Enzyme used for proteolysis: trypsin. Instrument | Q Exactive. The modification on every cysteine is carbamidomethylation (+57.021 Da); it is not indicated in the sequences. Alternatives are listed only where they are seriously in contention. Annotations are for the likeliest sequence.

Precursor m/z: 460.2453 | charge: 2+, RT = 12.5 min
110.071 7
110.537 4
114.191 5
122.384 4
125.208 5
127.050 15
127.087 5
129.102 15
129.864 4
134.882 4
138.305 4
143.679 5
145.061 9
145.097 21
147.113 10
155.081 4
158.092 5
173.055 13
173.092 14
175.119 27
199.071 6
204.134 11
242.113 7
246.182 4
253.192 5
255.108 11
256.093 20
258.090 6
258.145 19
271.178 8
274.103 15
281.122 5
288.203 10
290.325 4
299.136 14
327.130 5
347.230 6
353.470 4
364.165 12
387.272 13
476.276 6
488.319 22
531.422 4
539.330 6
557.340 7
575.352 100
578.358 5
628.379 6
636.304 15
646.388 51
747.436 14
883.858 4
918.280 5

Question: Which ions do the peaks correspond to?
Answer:
175.119: y_1 +R
288.203: y_2 +L
387.272: y_3 +V
488.319: y_4 +T
575.352: y_5 +S
646.388: y_6 +A
747.436: y_7 +T
173.055: b_2 +GD
274.103: b_3 +T
158.092: y_1-NH3
271.178: y_2-NH3
557.340: y_5-H2O
628.379: y_6-H2O
256.093: b_3-H2O
327.130: b_4-H2O
145.061: a_2
145.097: internal TA-CO
155.081: internal TA-H2O
173.092: internal TA

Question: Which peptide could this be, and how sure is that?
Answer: GDTASTVLR
Confidence in the match: 99%

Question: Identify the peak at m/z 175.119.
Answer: The peak at m/z 175.119 belongs to y_1, i.e. the last residue (R), charge 1+.

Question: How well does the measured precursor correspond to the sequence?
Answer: From the calculated m/z, 460.2458, an error of -1.1 ppm follows.

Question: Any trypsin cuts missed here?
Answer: No, none.